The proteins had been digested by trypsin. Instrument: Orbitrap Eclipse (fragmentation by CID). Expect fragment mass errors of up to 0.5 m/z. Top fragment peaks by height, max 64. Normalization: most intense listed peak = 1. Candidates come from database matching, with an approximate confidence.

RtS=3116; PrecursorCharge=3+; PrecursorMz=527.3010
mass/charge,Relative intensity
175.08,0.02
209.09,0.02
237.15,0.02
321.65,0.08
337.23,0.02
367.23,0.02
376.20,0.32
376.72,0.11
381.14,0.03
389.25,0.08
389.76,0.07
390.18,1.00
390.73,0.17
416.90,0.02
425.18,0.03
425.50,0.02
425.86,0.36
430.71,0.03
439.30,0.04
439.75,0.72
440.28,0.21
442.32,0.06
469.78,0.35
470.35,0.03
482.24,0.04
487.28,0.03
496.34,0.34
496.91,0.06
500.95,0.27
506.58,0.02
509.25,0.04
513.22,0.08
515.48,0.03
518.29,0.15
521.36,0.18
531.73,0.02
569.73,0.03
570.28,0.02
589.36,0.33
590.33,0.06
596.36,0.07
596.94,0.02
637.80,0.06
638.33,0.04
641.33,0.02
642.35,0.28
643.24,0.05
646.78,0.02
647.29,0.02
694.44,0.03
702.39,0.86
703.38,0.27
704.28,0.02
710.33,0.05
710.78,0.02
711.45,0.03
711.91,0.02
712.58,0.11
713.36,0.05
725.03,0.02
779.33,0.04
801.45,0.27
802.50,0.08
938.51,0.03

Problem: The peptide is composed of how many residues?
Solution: It contains 11 residues.

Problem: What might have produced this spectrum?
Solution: (+304.21)-HAEHVLAETLR, 0.99

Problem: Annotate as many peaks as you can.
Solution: 175.08 (y1) | 389.25 (y3) | 518.29 (y4) | 589.36 (y5) | 702.39 (y6) | 801.45 (y7) | 938.51 (y8) | 469.78 (y8^2) | 569.73 (y10^2) | 442.32 (b1) | 513.22 (b2) | 642.35 (b3) | 321.65 (b3^2) | 779.33 (b4) | 390.18 (b4^2) | 439.75 (b5^2) | 496.34 (b6^2) | 596.36 (b8^2) | 646.78 (b9^2) | 430.71 (b5-H2O^2) | 487.28 (b6-H2O^2) | 637.80 (b9-H2O^2) | 521.36 (precursor-H2O^3) | 590.33 (y5 13C) | 643.24 (b3 13C) | 802.50 (y7 13C)

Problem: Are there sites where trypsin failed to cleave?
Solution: Count: 0.

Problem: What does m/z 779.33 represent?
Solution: m/z 779.33 corresponds to b4, i.e. the first 4 residues (HAEH), charge 1+.